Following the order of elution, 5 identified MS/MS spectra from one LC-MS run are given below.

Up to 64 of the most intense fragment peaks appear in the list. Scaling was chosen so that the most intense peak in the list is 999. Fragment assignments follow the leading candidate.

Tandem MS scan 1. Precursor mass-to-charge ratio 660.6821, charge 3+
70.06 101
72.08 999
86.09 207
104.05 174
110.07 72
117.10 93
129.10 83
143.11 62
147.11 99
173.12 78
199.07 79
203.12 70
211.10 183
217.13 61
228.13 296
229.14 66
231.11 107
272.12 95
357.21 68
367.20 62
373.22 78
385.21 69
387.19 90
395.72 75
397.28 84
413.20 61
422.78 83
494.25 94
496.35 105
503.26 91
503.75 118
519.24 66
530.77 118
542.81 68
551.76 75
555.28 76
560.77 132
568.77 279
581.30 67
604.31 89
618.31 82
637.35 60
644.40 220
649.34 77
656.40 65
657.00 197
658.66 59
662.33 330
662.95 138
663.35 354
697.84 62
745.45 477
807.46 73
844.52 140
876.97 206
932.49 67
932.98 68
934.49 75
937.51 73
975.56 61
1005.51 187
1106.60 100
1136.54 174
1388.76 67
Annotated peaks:
m/z 644.40: y6
m/z 745.45: y7
m/z 373.22: y7^2+
m/z 844.52: y8
m/z 975.56: y9
m/z 876.97: y16^2+
m/z 228.13: b2
m/z 1005.51: b9
m/z 503.26: b9^2+
m/z 1136.54: b10
m/z 568.77: b10^2+
m/z 618.31: b11^2+
m/z 637.35: y12-NH3^2+
m/z 932.49: y17-NH3^2+
m/z 211.10: b2-NH3
m/z 494.25: b9-H2O^2+
m/z 387.19: int TGID
m/z 70.06: Imm-P
m/z 72.08: Imm-V
m/z 86.09: Imm-L/I
m/z 104.05: Imm-M
m/z 110.07: Imm-H
Putative peptide: VQVEHPVSEMVTGIDIVK, 90%
Formula: C87H146N22O28S

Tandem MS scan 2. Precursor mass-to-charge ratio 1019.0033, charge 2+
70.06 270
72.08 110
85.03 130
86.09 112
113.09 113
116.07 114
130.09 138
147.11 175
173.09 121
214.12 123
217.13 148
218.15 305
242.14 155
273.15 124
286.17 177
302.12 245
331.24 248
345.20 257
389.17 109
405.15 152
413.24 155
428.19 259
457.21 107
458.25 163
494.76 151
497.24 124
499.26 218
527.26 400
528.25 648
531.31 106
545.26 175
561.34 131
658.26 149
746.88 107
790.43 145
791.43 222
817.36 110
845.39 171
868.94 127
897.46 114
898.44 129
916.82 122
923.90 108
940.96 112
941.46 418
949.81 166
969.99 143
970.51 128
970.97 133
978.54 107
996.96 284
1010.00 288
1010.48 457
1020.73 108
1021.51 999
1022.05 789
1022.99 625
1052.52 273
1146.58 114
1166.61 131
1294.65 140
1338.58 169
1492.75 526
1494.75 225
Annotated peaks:
m/z 147.11: y1
m/z 218.15: y2
m/z 331.24: y3
m/z 790.43: y8
m/z 1052.52: y10
m/z 1294.65: y12
m/z 1492.75: y14
m/z 746.88: y14^2+
m/z 868.94: y16^2+
m/z 897.46: y17^2+
m/z 940.96: y18^2+
m/z 130.09: y1-NH3
m/z 527.26: b6-H2O
m/z 1010.00: precursor-H2O^2+
m/z 70.06: Imm-P
m/z 72.08: Imm-V
Putative peptide: VGSGPFPTELFDETGATLAK, 99%
Formula: C92H141N21O31

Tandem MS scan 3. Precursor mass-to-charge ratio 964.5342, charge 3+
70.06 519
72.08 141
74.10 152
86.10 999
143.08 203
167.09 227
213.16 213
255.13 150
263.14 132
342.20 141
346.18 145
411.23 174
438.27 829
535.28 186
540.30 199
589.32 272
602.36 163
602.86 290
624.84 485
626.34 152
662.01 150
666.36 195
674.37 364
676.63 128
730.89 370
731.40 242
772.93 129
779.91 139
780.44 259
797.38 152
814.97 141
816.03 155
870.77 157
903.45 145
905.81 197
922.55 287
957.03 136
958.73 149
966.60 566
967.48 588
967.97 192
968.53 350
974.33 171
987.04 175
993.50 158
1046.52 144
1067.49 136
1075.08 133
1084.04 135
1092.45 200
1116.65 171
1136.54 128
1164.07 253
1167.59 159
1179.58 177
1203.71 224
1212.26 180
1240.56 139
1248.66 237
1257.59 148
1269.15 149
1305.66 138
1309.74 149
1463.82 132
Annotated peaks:
m/z 438.27: y4
m/z 922.55: y10
m/z 1203.71: y13
m/z 602.36: y13^2+
m/z 993.50: b9
m/z 1248.66: b12
m/z 624.84: b12^2+
m/z 674.37: b13^2+
m/z 780.44: b15^2+
m/z 70.06: Imm-P
m/z 72.08: Imm-V
m/z 86.10: Imm-L/I
Putative peptide: LIELHDASNIAAVIVEPLAGSAGVLPPPK, 90%
Formula: C132H219N33O39

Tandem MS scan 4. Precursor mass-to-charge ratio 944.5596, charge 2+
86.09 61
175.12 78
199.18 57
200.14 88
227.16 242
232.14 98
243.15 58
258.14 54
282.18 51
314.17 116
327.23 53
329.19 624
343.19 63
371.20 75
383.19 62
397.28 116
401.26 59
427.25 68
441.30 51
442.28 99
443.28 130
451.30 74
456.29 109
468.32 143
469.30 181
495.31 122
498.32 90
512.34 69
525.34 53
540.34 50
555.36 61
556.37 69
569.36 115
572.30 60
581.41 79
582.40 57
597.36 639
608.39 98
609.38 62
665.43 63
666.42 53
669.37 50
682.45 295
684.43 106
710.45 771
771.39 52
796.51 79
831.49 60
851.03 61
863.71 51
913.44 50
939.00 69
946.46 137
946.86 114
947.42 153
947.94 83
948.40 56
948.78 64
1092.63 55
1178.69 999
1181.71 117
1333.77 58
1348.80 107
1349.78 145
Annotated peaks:
m/z 232.14: y2
m/z 329.19: y3
m/z 442.28: y4
m/z 555.36: y5
m/z 796.51: y7
m/z 1178.69: y11
m/z 1348.80: y13
m/z 831.49: y16^2+
m/z 469.30: b4
m/z 540.34: b5
m/z 597.36: b6
m/z 710.45: b7
m/z 1092.63: b11
m/z 1333.77: b13
m/z 451.30: b4-H2O
m/z 199.18: a2
m/z 441.30: a4
m/z 512.34: a5
m/z 569.36: a6
m/z 682.45: a7
m/z 427.25: int LLEA
m/z 468.32: int LQLL
Putative peptide: LLLEAGIPEGVLQLLPGR, 99%
Formula: C87H150N22O24

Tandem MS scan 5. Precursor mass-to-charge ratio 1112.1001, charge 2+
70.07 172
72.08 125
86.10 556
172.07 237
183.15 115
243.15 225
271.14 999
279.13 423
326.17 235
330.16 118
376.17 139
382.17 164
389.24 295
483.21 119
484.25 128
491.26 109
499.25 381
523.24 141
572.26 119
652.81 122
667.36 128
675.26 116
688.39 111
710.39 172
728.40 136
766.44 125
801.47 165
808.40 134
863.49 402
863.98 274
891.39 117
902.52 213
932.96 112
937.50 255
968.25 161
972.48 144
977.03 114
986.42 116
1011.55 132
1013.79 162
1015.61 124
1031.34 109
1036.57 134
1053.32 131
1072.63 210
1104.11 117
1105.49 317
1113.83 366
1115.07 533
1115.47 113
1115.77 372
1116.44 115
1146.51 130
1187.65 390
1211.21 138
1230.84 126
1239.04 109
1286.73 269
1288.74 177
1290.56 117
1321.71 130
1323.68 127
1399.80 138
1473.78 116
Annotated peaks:
m/z 389.24: y3
m/z 688.39: y6
m/z 801.47: y7
m/z 902.52: y8
m/z 1015.61: y9
m/z 1072.63: y10
m/z 1187.65: y11
m/z 1286.73: y12
m/z 1399.80: y13
m/z 172.07: b2
m/z 271.14: b3
m/z 499.25: b5
m/z 937.50: b9
m/z 1036.57: b10
m/z 1321.71: b13
m/z 243.15: a3
m/z 326.17: int LDP
m/z 70.07: Imm-P
m/z 72.08: Imm-V
m/z 86.10: Imm-L/I
Putative peptide: GNVLDPLDIVDGITLDALLEK, 99%
Formula: C99H167N23O34

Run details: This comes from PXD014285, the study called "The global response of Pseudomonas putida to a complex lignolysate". The sample was taken from Pseudomonas putida KT2440. Pseudomonas putida KT2440 was grown on a lignin-derived liquor from sorghum biomass (BCD liquor) and on a model aromatic compound to compare global protein responses. Proteomics of cell pellets was compared across culture conditions and growth times. Conditions of this sample: strain: KT2440; material: cell pellet; time: 10 hours. Cleaved with trypsin. Note that the instrument was 6550 iFunnel Q-TOF LC/MS.